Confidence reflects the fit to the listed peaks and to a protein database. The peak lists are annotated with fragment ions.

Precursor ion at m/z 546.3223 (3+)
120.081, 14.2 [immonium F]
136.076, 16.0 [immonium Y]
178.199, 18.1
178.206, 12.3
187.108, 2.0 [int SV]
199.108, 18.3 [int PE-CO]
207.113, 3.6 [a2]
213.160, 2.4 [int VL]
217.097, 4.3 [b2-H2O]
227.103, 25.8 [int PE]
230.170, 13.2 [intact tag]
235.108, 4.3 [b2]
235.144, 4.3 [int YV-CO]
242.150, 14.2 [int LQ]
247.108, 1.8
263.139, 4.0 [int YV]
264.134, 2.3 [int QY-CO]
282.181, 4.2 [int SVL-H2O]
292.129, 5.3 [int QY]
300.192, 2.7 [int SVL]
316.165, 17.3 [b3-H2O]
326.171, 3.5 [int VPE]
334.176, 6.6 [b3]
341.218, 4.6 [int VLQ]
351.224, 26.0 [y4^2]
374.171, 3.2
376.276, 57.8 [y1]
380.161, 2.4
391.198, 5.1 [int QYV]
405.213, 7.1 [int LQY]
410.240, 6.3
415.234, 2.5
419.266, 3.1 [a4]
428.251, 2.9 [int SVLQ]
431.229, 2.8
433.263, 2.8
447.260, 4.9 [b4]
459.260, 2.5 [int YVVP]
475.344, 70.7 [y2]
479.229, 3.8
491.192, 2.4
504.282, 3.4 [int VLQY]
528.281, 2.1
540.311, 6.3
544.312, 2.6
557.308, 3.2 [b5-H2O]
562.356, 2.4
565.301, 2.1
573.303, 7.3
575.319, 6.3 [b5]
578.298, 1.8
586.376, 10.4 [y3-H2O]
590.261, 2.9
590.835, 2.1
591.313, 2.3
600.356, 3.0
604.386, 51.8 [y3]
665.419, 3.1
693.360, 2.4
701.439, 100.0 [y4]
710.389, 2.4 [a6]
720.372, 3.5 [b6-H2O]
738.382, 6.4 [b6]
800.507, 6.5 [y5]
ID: FSVLQYVVPEVK(tmt) (prob. 99%)
Error: +0.7 ppm
Share of listed intensity explained: 85%
Backbone bonds with an ion: 10 of 11
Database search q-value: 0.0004
Order taken from the database: F1-S2

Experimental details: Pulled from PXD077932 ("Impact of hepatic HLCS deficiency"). Sample source (organism): Mus musculus. The protein sample was treated with trypsin for digestion. Precursors were fragmented using HCD; instrument: Orbitrap Fusion Lumos.